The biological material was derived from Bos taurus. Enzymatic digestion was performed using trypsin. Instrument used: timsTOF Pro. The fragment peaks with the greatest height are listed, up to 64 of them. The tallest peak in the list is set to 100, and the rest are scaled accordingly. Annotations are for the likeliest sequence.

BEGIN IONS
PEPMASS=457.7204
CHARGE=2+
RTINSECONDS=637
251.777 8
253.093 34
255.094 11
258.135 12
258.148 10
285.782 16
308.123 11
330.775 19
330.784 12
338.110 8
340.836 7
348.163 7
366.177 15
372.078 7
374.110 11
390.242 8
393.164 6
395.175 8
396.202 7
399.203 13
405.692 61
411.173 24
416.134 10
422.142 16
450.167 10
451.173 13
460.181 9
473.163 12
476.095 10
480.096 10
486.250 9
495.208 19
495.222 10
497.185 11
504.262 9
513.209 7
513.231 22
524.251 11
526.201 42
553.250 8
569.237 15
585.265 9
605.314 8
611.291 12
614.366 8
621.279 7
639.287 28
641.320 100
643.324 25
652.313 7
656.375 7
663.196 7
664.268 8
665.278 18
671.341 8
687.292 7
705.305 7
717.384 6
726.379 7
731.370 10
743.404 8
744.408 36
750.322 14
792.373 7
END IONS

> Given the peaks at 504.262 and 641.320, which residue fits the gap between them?
Delta = 137.058; match: histidine (H) (residue mass 137.059).

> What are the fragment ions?
m/z 366.18: internal-HDI
m/z 393.16: b3-H2O
m/z 405.69: y6-NH3^2+
m/z 411.17: b3
m/z 486.25: y4-H2O
m/z 504.26: y4
m/z 526.20: b4
m/z 611.29: a5
m/z 621.28: b5-H2O
m/z 639.29: b5
m/z 641.32: y5
m/z 750.32: b6-H2O

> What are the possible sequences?
1. SWHDIEK (95%)

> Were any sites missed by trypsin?
The peptide contains none.

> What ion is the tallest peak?
The peak at m/z 641.320 is y5: the last 5 residues (HDIEK), charge 1+.

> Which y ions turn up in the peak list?
y4 and y5.